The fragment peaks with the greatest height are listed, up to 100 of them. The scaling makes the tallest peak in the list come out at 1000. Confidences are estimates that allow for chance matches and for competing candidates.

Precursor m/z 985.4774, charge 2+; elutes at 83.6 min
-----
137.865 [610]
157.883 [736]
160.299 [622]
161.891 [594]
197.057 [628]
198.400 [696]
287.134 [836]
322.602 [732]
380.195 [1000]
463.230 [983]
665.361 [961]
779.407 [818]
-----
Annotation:
380.195 → internal EHI
463.230 → b4
665.361 → y6
779.407 → y8
Candidate sequences:
1. GKNYYM(ox)LYAAGGVPEHIA, probability 25%
2. GKNYYM(ox)IYAAGGVPEHIA, probability 25%
3. none of these, probability 50%
Measured neutral mass: 1968.940 Da

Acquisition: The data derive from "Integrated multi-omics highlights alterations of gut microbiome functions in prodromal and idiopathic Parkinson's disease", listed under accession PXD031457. Conditions of this sample: organism: human gut metagenome; material: feces. The digestion used trypsin. Tandem mass spectra were obtained on Q Exactive HF.